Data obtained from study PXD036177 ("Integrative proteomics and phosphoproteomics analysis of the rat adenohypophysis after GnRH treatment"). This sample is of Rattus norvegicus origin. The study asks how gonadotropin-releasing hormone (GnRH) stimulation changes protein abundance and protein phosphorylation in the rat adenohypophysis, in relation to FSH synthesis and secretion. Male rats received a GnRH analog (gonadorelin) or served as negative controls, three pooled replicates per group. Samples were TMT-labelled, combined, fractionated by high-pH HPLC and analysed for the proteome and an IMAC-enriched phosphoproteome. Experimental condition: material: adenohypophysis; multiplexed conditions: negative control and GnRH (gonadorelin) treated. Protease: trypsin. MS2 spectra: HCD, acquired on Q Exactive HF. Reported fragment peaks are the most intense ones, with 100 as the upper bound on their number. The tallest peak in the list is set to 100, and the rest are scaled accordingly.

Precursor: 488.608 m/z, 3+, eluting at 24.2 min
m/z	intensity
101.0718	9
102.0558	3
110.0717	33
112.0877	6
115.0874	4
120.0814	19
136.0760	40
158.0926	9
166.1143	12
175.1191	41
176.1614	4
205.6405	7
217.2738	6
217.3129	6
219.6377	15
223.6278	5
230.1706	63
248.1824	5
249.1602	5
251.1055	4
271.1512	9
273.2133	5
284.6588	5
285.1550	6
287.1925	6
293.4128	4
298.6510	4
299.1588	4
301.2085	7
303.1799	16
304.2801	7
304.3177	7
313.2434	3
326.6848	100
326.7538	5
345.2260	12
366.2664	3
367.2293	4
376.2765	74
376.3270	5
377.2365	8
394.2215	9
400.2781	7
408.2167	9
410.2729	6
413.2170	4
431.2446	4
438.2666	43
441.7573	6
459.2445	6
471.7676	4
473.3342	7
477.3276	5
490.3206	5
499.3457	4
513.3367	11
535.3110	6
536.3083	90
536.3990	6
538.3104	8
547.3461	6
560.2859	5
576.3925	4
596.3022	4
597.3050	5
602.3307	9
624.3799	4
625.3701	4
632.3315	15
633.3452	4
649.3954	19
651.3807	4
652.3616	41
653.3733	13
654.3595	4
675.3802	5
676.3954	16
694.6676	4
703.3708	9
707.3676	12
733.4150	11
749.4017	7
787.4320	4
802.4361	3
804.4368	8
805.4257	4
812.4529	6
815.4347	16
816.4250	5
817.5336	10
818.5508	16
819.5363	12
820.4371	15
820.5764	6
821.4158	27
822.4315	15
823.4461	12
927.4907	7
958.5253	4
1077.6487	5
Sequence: (+229.16)-AHVDYIC(+57.02)K(+229.16)
Confidence in the match: almost certain
Mods: a TMT 6/10/11-plex tag on the N-terminus, carbamidomethylation on C7 and a TMT 6/10/11-plex tag on K8
Calculated mass: 1462.8008 Da
Bonds covered: 7 of 7
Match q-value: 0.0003
Protein: Zinc finger CCCH-type antiviral protein 1 (Zc3hav1, F7F0B1)
Location: 868-875
Species: Rattus norvegicus
Stretches of unproven order: none
Fragment matches: 110.07 [immonium H] | 136.08 [immonium Y] | 219.64 [b2²⁺] | 230.17 [cleaved tag] | 273.21 [a1] | 301.21 [b1] | 326.68 [b4²⁺] | 376.28 [y1] | 408.22 [b5²⁺] | 410.27 [a2] | 438.27 [b2] | 536.31 [y2] | 649.40 [y3] | 652.36 [b4] | 787.43 [a5] | 812.45 [y4] | 815.43 [b5] | 927.49 [y5]